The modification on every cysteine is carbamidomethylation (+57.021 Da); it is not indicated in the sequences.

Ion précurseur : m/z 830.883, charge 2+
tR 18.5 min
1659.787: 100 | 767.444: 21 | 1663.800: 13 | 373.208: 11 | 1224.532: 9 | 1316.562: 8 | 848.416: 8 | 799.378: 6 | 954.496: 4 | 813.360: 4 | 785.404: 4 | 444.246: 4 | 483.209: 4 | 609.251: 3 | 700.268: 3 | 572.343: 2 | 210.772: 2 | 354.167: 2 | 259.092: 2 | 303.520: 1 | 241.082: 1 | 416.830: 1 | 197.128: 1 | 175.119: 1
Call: (pyro)-QLEECGLM(ox)EKAPEK - firm
Chemical formula: C69H113N17O26S2; Intensity explained: 18%; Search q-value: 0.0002; Source protein: Small ribosomal subunit protein eS19 (CHLRE_02g106600v5, A8I403); Measured neutral mass: 1659.751 Da; Order taken from the database: Q1-E3, C5-G6, M8-E9, P12-K14
Fragment assignments:
ion	m/z
y(3)	373.208
y(7)	848.416
b(7)	813.360
y(4)	444.246
b(4)	483.209
b(6)	700.268
y(5)	572.343
b(3)	354.167
a(2)	197.128

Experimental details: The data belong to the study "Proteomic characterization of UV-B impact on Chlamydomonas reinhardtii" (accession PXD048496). The specimen is from Chlamydomonas reinhardtii. Sample conditions: material: cells, membrane-enriched pellet; treatment: UV-B; time: 16 h; medium: High Salt Medium. Digestion was done with trypsin. Spectra from Q Exactive HF.